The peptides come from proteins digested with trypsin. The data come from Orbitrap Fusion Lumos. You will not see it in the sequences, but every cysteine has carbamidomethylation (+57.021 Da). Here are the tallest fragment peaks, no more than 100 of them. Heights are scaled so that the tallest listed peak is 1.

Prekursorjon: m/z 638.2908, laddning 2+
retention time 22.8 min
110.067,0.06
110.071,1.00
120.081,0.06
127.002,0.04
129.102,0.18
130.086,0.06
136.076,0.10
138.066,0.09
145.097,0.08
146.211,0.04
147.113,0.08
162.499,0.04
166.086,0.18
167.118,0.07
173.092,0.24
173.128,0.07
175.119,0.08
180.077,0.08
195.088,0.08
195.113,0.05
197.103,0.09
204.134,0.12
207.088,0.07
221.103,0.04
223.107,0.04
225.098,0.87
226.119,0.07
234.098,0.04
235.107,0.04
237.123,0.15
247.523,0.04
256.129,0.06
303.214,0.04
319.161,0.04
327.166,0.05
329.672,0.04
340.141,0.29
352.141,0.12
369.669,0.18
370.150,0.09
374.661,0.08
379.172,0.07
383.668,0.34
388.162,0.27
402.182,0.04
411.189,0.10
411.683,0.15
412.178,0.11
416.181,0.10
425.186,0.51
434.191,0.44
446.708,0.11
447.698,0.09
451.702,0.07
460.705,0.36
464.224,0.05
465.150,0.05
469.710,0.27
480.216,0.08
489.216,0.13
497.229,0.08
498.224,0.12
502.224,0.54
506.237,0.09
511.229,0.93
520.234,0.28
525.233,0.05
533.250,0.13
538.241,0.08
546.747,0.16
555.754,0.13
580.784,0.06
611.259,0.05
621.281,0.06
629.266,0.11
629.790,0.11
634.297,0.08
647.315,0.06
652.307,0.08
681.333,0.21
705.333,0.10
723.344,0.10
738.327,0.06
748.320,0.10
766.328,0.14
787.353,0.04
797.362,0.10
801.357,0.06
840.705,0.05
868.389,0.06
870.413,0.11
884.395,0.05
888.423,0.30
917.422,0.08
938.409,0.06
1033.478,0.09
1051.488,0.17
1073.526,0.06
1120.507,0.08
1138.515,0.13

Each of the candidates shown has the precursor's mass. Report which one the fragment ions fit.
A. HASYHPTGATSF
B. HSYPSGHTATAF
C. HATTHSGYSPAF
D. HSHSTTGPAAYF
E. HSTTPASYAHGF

B, peptide HSYPSGHTATAF. Matches among the b and y ions: 3 for A, 16 for B, 5 for C, 5 for D and 6 for E.

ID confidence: secure, 99%
Peaks accounted for:
ion	m/z
imm H	110.071
imm F	120.081
imm Y	136.076
internal TA-CO	145.097
y1	166.086
internal TA	173.092
internal GH	195.088
a2	197.103
b2-H2O	207.088
b2	225.098
y2	237.123
b3-H2O	370.150
b7-H2O++	374.661
internal PSGH	379.172
b7++	383.668
b3	388.162
b8-H2O++	425.186
b8++	434.191
b9-H2O++	460.705
b9++	469.710
b10-H2O++	511.229
b10++	520.234
b11-H2O++	546.747
b11++	555.754
b6-H2O	611.259
b6	629.266
y6	647.315
b7-H2O	748.320
b7	766.328
y9-H2O	870.413
y9	888.423
b9	938.409
y10-H2O	1033.478
y10	1051.488
y11-H2O	1120.507
y11	1138.515